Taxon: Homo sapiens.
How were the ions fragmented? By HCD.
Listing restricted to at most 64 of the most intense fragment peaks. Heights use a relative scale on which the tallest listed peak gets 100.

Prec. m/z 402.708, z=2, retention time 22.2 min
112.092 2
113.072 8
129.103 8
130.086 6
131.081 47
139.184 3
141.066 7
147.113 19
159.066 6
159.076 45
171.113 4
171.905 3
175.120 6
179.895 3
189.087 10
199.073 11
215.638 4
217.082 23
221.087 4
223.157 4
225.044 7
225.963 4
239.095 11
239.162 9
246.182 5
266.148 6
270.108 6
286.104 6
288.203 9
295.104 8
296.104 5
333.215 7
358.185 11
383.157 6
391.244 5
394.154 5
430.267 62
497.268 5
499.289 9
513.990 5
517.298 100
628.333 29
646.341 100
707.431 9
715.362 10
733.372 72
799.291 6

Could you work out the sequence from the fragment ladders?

With m/z 402.708 and charge 2+, the precursor has a neutral mass of 803.401 Da.

y series | from C-terminus | start H2O + H+ (19.018):
y1 147.113: +128.095 = K
y2 246.182: +99.069 = V
y3 333.215: +87.033 = S
y4 430.267: +97.052 = P
y5 517.298: +87.031 = S
y6 646.341: +129.043 = E
y7 733.372: +87.031 = S
The whole peptide (MH+) lies 71.04 above the last y ion, matching A

The matched peptide is ASESPSVK, calculated mass 803.402 Da.

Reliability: firm
Annotated peaks: 129.10 = y1-H2O | 130.09 = y1-NH3 | 131.08 = a2 | 141.07 = b2-H2O | 147.11 = y1 | 159.08 = b2 | 189.09 = int(SE-CO) | 199.07 = int(SE-H2O) | 215.64 = y4^2 | 217.08 = int(SE) | 246.18 = y2 | 270.11 = b3-H2O | 333.22 = y3 | 358.19 = y7-H2O^2 | 430.27 = y4 | 499.29 = y5-H2O | 517.30 = y5 | 628.33 = y6-H2O | 646.34 = y6 | 715.36 = y7-H2O | 733.37 = y7